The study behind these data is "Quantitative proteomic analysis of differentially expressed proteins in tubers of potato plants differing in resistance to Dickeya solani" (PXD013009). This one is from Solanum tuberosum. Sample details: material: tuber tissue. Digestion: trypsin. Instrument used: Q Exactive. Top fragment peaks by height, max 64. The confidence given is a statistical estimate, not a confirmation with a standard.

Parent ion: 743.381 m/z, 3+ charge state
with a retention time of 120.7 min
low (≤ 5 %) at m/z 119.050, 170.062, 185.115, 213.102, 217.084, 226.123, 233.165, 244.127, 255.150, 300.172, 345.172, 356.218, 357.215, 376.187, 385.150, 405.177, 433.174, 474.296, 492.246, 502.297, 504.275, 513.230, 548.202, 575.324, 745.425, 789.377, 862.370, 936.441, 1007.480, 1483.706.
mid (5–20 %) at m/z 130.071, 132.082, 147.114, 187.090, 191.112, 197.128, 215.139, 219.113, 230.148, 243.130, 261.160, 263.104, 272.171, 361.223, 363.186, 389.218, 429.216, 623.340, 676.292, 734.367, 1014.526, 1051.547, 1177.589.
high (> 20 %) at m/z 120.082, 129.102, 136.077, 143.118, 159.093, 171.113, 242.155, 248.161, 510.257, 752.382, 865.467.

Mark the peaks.
mz,ion
120.082,imm(F)
129.102,y1-18
136.077,imm(Y)
143.118,a2
147.114,y1
159.093,imm(W)
171.113,b2
217.084,int(DT)
219.113,int(AF)
230.148,y2-18
233.165,int(FI-28)
248.161,y2
261.160,int(FI)
263.104,int(FD)
300.172,int(WI)
356.218,int(IEI)
357.215,int(IKD)
361.223,a4
363.186,y3
376.187,int(IFD)
389.218,b4
429.216,int(WIE)
433.174,int(PDGY)
492.246,y4-18
510.257,y4
623.340,y5
734.367,y6-18
745.425,b7
752.382,y6
865.467,y7
1014.526,b10
1051.547,y8
1177.589,b11
1483.706,y12

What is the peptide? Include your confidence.
GIAFIKDPDGYWIEIFDTK (0.99)

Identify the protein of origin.
Lactoylglutathione lyase (LOC102577546, M1AE75), residues 209 to 227; number of other genes with the same peptide: 1.

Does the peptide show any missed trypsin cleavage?
1, namely after K6.